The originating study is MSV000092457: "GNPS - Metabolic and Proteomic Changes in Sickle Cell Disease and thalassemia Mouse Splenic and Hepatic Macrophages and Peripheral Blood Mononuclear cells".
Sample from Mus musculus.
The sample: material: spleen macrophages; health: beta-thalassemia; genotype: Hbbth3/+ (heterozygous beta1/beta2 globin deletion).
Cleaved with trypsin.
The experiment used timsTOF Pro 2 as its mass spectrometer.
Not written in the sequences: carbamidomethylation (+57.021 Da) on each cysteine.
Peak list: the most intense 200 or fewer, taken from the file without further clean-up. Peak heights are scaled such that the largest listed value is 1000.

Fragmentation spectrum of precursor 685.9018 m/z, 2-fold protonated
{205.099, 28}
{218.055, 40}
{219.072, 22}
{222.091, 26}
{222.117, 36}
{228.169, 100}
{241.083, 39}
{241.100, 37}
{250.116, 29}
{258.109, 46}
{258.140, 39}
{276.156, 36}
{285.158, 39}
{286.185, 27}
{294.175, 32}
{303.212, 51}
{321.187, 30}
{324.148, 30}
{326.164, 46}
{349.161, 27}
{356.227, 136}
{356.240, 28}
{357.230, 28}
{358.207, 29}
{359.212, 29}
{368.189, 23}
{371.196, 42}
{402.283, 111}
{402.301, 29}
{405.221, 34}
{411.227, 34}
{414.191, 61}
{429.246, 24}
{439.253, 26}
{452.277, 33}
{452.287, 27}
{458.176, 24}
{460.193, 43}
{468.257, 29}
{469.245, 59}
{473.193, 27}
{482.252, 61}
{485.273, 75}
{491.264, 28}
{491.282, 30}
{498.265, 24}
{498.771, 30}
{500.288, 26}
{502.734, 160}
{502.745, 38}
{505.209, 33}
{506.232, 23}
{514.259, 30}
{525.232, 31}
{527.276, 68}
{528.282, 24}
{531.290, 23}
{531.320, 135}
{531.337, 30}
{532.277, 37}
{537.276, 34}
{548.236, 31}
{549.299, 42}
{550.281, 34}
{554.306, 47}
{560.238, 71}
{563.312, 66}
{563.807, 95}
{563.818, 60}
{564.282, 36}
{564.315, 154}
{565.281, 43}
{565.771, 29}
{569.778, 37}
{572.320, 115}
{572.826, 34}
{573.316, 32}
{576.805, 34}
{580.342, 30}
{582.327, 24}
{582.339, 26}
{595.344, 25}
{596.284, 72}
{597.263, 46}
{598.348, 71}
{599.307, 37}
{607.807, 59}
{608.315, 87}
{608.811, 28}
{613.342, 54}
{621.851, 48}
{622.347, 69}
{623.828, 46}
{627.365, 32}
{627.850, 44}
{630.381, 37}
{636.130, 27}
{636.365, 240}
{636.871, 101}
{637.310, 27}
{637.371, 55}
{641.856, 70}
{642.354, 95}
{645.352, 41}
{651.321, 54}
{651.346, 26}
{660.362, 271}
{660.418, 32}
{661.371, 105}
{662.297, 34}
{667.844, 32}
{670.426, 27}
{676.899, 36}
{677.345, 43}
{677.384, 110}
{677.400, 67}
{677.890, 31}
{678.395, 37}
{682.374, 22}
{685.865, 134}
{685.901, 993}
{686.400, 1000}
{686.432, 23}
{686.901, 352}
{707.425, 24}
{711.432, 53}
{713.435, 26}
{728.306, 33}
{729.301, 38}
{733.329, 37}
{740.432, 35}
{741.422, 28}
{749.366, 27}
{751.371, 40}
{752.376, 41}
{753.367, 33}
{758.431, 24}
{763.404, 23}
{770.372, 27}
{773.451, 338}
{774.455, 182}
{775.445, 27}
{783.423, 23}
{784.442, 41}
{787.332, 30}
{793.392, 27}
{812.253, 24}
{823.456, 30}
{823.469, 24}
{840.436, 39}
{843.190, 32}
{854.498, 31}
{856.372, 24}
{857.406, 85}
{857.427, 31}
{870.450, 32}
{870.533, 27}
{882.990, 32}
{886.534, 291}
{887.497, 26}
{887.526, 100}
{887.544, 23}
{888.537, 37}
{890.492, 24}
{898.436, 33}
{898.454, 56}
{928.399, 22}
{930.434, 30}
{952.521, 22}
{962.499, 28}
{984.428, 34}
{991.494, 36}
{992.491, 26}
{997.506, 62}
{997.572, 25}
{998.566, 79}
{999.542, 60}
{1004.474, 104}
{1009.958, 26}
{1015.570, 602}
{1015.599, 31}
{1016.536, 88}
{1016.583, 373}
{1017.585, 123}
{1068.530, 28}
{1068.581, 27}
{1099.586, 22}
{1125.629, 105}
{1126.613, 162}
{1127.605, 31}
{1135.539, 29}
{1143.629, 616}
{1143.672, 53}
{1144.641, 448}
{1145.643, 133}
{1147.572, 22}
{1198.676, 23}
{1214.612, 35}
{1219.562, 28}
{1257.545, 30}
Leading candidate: VKQELLEEVRK
Confidence: 99%
Alternative assignments: none close
Elemental formula: C60H107N17O19 | Precursor mass error: -2.8 ppm | Bonds covered: 9 of 10 | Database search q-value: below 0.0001 | From protein: Vasodilator-stimulated phosphoprotein (Vasp, P70460) | Species: Mus musculus | Measured neutral mass: 1369.789 Da | Order not fixed by the main ion series: R10-K11
Peak assignments:
- y(2), 303.21
- y(3), 402.28
- y(4), 531.32
- y(5), 660.36
- y(6), 773.45
- y(7), 886.53
- y(8), 1015.57
- y(9), 1143.63
- y(9)++, 572.32
- y(10)++, 636.37
- b(2), 228.17
- b(3), 356.23
- b(4), 485.27
- b(5), 598.35
- b(6), 711.43
- b(9), 1068.58
- y(2)-NH3, 286.19
- y(5)-H2O, 642.35
- y(8)-H2O, 997.57
- y(9)-H2O, 1125.63
- y(9)-NH3, 1126.61
- y(9)-H2O++, 563.31
- y(9)-NH3++, 563.81
- y(10)-H2O++, 627.37
- y(10)-NH3++, 627.85
- b(5)-H2O, 580.34
- b(7)-NH3, 823.46
- prec-H2O++, 676.90
- prec-NH3++, 677.38
- prec++, 685.90
- internal-EEVR, 514.26
- b(3) iso1, 357.23
- y(9)-H2O++ iso1, 563.82
- y(9)++ iso1, 572.83
- y(10)++ iso1, 636.87
- y(10)++ iso2, 637.37
- y(5) iso1, 661.37
- prec-NH3++ iso1, 677.89
- prec-NH3++ iso2, 678.40
- prec++ iso1, 686.40
- prec++ iso2, 686.90
- y(6) iso1, 774.46
- y(7) iso1, 887.54
- y(9) iso1, 1144.64
- y(9) iso2, 1145.64